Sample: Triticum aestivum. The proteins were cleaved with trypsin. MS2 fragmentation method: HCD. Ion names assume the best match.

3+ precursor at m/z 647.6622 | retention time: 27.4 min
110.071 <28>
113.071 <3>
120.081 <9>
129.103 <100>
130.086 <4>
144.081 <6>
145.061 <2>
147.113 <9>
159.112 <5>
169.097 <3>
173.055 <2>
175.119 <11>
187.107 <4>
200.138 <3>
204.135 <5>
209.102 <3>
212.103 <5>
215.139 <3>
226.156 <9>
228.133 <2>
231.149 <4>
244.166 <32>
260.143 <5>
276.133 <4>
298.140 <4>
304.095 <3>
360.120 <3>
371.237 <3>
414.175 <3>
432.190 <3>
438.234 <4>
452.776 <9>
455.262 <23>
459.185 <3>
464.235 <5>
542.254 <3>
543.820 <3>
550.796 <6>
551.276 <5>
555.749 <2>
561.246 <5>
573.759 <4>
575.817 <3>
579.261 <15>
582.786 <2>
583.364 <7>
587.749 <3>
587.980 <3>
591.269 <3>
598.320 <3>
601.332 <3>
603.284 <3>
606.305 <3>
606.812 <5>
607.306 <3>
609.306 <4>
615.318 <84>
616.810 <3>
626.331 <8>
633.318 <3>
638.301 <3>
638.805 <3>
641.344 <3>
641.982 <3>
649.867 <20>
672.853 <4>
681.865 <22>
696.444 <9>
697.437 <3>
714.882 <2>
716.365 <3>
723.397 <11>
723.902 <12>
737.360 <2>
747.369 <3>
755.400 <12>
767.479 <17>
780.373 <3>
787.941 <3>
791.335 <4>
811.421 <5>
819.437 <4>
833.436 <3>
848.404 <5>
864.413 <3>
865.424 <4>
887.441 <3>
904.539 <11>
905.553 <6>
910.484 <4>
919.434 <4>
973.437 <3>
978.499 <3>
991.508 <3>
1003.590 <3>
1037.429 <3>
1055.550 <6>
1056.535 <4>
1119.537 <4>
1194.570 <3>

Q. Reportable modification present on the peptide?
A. Yes, the peptide has oxidation on M8.

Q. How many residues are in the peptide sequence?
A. Residues: 17.

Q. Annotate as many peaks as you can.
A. y1-H2O 129.103, y2 244.166, immonium H 110.071, y4 455.262, y12++ 681.865, y12-CH4SO++ 649.867, y7 767.479, b5 579.261, y13++ 755.400, y13-CH4SO++ iso1 723.902, y13-CH4SO++ 723.397, y8 904.539, y1 147.113, y8++ 452.776, immonium F 120.081, y2-H2O 226.156, y6 696.444, prec-CH4SO+++ 626.331, y5 583.364, int GMKF 464.235, b5-H2O 561.246, y1-NH3 130.086, b7 791.335, y14++ 819.437, y4-NH3 438.234, y12-H2O++ 672.853, y10++ 575.817, b9 1037.429, b4 432.190, y9 1003.590, b3 304.095, prec-NH3+++ 641.982, b4-H2O 414.175, b10++ 587.749, b2 173.055, y4++ 228.133, a2 145.061

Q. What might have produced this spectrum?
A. DGMKFPDM(ox)VHALKPNPK
P(correct): 99%

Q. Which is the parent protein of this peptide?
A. Catalase-1 (CAT1, Q43206), residues 147 to 163; the same sequence is also encoded elsewhere (other genes: 4).

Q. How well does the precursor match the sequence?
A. The error is 0.0 ppm, given a calculated m/z of 647.6622.

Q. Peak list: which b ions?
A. b2, b3, b4, b5, b7, b9 and b10.